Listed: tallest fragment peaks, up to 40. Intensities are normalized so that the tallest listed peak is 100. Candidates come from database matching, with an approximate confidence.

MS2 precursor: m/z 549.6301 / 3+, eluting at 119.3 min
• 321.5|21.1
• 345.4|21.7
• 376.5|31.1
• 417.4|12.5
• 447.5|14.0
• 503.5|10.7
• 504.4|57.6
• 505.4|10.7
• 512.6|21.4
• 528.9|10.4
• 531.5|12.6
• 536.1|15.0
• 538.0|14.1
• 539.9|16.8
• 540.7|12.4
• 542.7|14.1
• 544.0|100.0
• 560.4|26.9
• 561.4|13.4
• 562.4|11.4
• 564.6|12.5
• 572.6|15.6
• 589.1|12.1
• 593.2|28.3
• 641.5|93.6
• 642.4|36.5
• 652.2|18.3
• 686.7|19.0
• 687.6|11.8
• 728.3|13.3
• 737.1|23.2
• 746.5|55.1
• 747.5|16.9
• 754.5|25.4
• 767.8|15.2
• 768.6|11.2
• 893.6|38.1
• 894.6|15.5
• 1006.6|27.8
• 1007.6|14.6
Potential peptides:
- (tmt)-NSISN(deam)FLHSLER: 60%
- (tmt)-N(deam)SISNFLHSLER: 35%
Species: Mus musculus | Neutral mass: 1645.868 Da
Annotated peaks for the leading candidate: 417.4 = y3; 504.4 = y4; 641.5 = y5; 321.5 = y5 2+; 754.5 = y6; 746.5 = b5; 893.6 = b6; 447.5 = b6 2+; 1006.6 = b7; 572.6 = b8 2+; 737.1 = b11 2+; 544.0 = precursor-H2O 3+; 505.4 = y4 iso1; 642.4 = y5 iso1; 747.5 = b5 iso1; 894.6 = b6 iso1; 1007.6 = b7 iso1

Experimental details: The analysed material came from Mus musculus. Recorded for this sample: strain: CL4 TCR transgenic BALB/c; material: CD8+ cytotoxic T cells; medium: IL-2 medium; extract: streptavidin pull-down of APEX2 biotinylated proteins. Digestion of the proteins employed trypsin. Peptides were fragmented with CID and the spectra were recorded on Orbitrap Fusion. Fragment m/z values are accurate only to about 0.5.